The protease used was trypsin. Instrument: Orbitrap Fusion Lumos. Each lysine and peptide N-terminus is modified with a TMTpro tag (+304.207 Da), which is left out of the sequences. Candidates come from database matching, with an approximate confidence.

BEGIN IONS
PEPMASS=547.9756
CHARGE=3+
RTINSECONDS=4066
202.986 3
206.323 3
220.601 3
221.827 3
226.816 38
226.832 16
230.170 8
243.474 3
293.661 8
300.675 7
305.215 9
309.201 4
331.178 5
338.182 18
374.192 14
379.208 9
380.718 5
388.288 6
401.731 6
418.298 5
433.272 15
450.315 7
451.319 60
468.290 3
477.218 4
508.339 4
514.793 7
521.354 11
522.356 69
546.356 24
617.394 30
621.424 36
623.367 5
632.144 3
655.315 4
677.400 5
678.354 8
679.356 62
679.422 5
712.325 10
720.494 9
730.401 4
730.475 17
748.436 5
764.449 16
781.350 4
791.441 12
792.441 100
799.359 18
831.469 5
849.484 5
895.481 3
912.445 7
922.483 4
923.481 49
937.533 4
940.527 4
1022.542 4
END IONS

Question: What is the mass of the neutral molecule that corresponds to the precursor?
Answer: 1640.905 Da, calculated as (m/z − 1.00728) × 3.

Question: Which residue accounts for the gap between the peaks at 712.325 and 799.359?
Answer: It works out to 87.034, which fits serine (S) (residue mass 87.032).

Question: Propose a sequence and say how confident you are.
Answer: {"QLALISGTTDYR": "99%"}

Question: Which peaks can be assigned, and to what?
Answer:
305.215,cleaved tag
338.182,y(2)
433.272,b(1)
546.356,b(2)
617.394,b(3)
712.325,y(6)
730.475,b(4)
781.350,y(7)-18
799.359,y(7)
912.445,y(8)
Probable co-eluting peptide: DTTGLMVVAK (3+, m/z 548.33): y(1) 451.319, y(2) 522.356, y(3) 621.424, b(4) 679.356, y(4) 720.494, b(5) 792.441, b(6) 923.481